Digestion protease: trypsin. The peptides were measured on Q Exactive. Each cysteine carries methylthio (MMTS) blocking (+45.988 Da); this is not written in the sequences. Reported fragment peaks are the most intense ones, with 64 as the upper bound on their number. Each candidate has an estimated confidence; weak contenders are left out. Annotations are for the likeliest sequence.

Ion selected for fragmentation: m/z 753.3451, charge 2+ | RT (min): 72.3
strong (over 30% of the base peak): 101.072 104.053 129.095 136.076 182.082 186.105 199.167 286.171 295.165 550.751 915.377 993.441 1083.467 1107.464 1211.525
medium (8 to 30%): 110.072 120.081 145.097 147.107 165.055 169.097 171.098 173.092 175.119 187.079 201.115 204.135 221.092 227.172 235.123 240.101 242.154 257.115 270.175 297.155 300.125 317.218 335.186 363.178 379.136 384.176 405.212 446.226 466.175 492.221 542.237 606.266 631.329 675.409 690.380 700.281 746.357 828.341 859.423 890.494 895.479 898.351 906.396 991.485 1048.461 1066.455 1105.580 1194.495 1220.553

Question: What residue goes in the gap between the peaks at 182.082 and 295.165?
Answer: That is a gap of 113.083, so it matches leucine or isoleucine (L/I) (residue mass 113.084).

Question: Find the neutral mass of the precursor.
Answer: Subtract 1.00728 from the m/z and multiply the result by 2: 1504.676 Da.

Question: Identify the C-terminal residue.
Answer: Y, tyrosine.

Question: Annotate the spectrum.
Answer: {"imm Q": 101.072, "imm M": 104.053, "imm H": 110.072, "imm Y": 136.076, "y1": 182.082, "b2": 221.092, "y2": 295.165, "PAQ internal": 297.155, "PHQ internal": 363.178, "y3-18": 405.212, "b4": 466.175, "b10(2+)": 542.237, "b11(2+)": 606.266, "b6": 700.281, "b7": 828.341, "b8-17": 898.351, "b8": 915.377, "b10": 1083.467, "b11-17": 1194.495, "b11": 1211.525}

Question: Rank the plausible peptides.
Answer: YGMNPHQSPAQLY (confidence 0.99)

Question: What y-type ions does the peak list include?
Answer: y1 and y2.

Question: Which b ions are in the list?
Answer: b2, b4, b6, b7, b8, b10 and b11.

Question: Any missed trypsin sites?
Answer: It has none.